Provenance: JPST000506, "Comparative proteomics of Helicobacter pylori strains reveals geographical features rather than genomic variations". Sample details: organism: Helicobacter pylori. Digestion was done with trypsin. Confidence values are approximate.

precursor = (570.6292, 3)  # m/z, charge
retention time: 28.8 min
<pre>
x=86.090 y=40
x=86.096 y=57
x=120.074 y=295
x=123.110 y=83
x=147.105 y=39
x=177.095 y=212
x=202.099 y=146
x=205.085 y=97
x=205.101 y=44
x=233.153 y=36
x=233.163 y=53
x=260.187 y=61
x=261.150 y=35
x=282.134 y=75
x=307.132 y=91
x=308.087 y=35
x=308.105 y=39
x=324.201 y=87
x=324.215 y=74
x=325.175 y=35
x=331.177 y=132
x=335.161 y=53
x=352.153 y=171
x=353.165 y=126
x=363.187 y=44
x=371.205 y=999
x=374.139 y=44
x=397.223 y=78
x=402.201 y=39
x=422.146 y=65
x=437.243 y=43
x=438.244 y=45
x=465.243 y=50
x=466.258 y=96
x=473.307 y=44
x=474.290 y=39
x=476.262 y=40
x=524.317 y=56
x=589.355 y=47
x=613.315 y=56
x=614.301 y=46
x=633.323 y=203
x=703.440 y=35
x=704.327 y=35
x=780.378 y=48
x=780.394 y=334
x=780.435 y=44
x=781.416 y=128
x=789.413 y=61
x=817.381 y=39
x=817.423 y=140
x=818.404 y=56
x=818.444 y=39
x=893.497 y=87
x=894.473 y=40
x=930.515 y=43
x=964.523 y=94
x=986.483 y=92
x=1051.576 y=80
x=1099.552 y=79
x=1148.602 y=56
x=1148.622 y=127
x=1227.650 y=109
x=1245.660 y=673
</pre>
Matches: {"GFFIPPSALFC(cam)NVLK": "99%"}
Observed mass: 1708.866 Da
Annotation: 1245.660 is y11, 780.394 is y6, 817.423 is b8, 1148.622 is y10, 1227.650 is y11-H2O, 964.523 is y8, 893.497 is y7, 1051.576 is y9, 422.146 is internal-FC(cam)N, 86.096 is imm. L/I, 465.243 is b4, 205.101 is b2, 473.307 is y4, 930.515 is b9, 818.444 is y14-NH3 2+